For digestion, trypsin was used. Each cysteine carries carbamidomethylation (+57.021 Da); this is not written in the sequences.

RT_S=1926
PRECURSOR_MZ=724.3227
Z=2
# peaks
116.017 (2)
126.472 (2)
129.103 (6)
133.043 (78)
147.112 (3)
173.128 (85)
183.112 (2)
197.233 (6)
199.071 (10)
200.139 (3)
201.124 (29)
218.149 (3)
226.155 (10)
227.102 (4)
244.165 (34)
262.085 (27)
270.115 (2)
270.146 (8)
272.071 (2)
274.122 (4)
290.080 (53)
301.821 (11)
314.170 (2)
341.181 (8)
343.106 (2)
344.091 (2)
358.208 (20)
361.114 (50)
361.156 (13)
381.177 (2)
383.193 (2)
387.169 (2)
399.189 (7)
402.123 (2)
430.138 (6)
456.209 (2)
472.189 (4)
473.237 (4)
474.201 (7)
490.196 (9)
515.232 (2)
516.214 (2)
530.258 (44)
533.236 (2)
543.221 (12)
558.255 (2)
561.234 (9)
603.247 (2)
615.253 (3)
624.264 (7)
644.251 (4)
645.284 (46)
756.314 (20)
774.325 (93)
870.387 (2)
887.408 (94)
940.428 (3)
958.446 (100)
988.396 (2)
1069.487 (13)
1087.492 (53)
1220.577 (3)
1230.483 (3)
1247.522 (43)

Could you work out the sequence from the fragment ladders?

The precursor is at m/z 724.3227, its charge is 2+, and its neutral mass is 1446.631 Da.

y-ion series, C-terminus onward, starting at 19.018 (water plus a proton):
y1 147.112: +128.094 = K
y2 244.165: +97.053 = P
y3 358.208: +114.043 = N
y4 473.237: +115.029 = D
y5 530.258: +57.021 = G
y6 645.284: +115.026 = D
y7 774.325: +129.041 = E
y8 887.408: +113.083 = L/I
y9 958.446: +71.038 = A
y10 1087.492: +129.046 = E
y11 1247.522: +160.030 = C(+57.02)
MH+ - last y ion: 200.12 = a gap (could be L/I + S, or T + V, in either order)

Beginning at a proton (1.007), read the b ions from the N-terminus:
b2 201.124: +200.117 = a gap (could be L/I + S, or T + V, in either order)
b3 361.156: +160.032 = C(+57.02)
b4 490.196: +129.040 = E
b5 561.234: +71.038 = A

What the steps support is [200.117 Da]CEALEDGDNPK; they leave the rest open. L = Leu or Ile.

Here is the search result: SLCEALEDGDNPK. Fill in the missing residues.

SL weighs 200.116, for the gap of 200.117.
Total: 1446.630 Da calculated, 1446.631 Da from the precursor.

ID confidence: 99%
Peak annotations: 129.103 y1-H2O, 133.043 imm(C(cam)), 147.112 y1, 173.128 a2, 183.112 b2-H2O, 201.124 b2, 226.155 y2-H2O, 244.165 y2, 262.085 internal-CE-CO, 272.071 internal-CE-H2O, 274.122 internal-LC, 290.080 internal-CE, 314.170 internal-EAL, 341.181 y3-NH3, 358.208 y3, 361.156 b3, 402.123 internal-DGDN, 456.209 y4-NH3, 472.189 b4-H2O, 473.237 y4, 474.201 internal-LCEA, 490.196 b4, 530.258 y5, 533.236 a5, 543.221 b5-H2O, 561.234 b5, 615.253 y11-H2O++, 624.264 y11++, 645.284 y6, 756.314 y7-H2O, 774.325 y7, 870.387 y8-NH3, 887.408 y8, 940.428 y9-H2O, 958.446 y9, 1069.487 y10-H2O, 1087.492 y10, 1230.483 y11-NH3, 1247.522 y11